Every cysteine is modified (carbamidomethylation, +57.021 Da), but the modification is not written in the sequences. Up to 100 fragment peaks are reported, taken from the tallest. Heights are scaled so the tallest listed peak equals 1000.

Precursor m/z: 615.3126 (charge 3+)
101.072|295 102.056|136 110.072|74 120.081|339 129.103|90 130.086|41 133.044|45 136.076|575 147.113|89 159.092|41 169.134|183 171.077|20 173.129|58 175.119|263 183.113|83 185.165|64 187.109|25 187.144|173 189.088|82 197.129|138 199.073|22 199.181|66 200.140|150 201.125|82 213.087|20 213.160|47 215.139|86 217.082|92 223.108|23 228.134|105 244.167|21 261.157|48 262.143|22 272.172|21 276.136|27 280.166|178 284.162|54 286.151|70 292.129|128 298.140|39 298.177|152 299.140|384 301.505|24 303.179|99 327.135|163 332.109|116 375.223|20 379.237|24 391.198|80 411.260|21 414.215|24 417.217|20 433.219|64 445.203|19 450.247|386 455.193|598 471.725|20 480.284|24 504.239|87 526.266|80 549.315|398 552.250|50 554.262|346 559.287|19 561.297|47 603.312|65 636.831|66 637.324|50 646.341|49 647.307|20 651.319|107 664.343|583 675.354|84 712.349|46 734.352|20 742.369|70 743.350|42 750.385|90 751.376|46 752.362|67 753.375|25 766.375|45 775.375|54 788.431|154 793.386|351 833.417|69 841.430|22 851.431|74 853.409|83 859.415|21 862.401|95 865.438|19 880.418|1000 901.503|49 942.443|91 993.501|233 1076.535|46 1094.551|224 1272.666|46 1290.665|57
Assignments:
  101.072 imm Q
  102.056 imm E
  120.081 imm F
  136.076 imm Y
  169.134 internal VP-28
  173.129 internal VT-28
  175.119 y1
  183.113 internal VT-18
  187.144 internal TL-28
  189.088 internal SE-28
  197.129 internal VP
  199.073 internal SE-18
  200.140 internal QV-28
  201.125 internal VT
  215.139 internal TL
  217.082 internal SE
  228.134 internal QV
  276.136 internal FQ
  280.166 internal PVT-18
  286.151 y2-17
  292.129 internal YQ
  298.177 internal PVT
  299.140 a2
  303.179 y2
  327.135 b2
  332.109 internal SED
  391.198 internal YQV
  411.260 internal PVTL
  433.219 y3-17
  450.247 y3
  455.193 b3
  526.266 a4
  549.315 y4
  554.262 b4
  636.831 y11-18^2+
  637.324 y11-17^2+
  651.319 b5
  664.343 y5
  750.385 b6
  775.375 y6-18
  793.386 y6
  833.417 b7-18
  851.431 b7
  862.401 y7-18
  880.418 y7
  993.501 y8
  1076.535 y9-18
  1094.551 y9
  1272.666 y11-18
  1290.665 y11
Putative peptide: YYQVPVTLSEDVFQR
Match confidence: almost certain, 99%
Modifications: none | Formula: C85H126N20O26 | Calculated mass: 1842.9152 Da | Error: +0.4 ppm | Share of listed intensity explained: 81% | Backbone bonds with an ion: 13 of 14 | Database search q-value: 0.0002 | Source protein: Glutathione S-transferase kappa (GSTK1, F1N9G6) | Location: 74-88 | Organism: Gallus gallus | Measured neutral mass: 1842.916 Da

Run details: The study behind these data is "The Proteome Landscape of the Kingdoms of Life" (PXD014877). Recorded for this sample: organism: Gallus gallus; fraction: high-pH fraction 7. Proteins were cut into peptides with trypsin. The peptide ions were fragmented by HCD; the mass spectrometer was Q Exactive.